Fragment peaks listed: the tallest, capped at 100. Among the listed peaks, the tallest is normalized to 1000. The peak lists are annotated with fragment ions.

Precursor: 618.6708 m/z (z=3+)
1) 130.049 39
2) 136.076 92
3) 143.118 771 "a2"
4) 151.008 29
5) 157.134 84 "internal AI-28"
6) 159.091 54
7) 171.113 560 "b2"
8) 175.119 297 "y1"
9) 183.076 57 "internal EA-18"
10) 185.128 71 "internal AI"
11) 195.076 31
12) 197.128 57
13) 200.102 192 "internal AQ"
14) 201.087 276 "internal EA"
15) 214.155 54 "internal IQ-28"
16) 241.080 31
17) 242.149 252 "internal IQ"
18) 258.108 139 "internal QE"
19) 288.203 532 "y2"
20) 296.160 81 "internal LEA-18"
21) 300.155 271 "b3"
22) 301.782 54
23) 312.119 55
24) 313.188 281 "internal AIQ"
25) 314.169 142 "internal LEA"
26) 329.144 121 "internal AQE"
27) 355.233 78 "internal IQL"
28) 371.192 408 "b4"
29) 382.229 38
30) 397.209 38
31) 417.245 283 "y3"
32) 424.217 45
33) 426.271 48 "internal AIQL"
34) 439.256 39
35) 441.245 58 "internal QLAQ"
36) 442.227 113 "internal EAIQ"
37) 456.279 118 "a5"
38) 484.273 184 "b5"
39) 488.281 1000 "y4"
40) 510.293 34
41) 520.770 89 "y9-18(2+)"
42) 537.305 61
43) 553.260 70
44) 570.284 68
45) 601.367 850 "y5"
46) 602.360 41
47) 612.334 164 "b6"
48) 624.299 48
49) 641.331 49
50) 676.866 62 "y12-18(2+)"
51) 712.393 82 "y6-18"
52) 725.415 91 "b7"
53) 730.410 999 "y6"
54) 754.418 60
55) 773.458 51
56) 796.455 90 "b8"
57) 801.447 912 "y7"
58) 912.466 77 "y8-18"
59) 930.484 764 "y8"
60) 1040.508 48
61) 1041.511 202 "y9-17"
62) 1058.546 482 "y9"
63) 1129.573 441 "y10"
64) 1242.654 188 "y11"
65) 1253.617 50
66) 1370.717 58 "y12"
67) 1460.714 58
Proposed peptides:
1) GLEAIQLAQEAEIAELR (almost certain)
Formula: C80H136N22O28; Matched intensity: 91%; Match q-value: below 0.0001

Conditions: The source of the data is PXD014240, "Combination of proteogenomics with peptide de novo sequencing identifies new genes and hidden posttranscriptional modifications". The sample originates from Sordaria macrospora. Experimental condition: strain: R19027 (wild type); genotype: wild type; genome: PRJNA391581; material: mycelium; time: 7 days; medium: BMM liquid medium; method: trypsin digestion, pH 8. Peptides were produced with trypsin as the protease.